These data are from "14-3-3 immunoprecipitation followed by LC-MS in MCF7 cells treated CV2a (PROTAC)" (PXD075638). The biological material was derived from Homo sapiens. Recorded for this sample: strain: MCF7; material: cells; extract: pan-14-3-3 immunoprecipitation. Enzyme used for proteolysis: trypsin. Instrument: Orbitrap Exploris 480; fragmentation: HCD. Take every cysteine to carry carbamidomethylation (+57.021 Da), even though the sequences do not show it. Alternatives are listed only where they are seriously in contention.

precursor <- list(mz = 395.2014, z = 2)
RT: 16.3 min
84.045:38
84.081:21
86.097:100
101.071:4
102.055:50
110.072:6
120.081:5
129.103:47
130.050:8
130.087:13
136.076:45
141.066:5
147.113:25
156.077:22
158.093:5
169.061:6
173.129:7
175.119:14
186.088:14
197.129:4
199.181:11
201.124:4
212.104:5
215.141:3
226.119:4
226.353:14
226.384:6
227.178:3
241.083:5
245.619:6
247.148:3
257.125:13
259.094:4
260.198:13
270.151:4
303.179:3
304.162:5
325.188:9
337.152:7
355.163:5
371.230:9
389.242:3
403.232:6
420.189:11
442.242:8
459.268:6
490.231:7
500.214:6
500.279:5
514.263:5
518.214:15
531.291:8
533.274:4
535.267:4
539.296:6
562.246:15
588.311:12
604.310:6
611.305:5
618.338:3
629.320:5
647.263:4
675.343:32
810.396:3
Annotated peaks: 156.077: y1 +H, 420.189: y3 +YT, 604.310: y5 +AL, 186.088: b2 +AN, 257.125: b3 +A, 533.274: b5 +LY, 169.061: b2-NH3, 158.093: a2, 86.097: imm. L/I, 110.072: imm. H, 136.076: imm. Y
ID: ANALYTH
Confidence in the match: 0.60
Measured neutral mass: 788.388 Da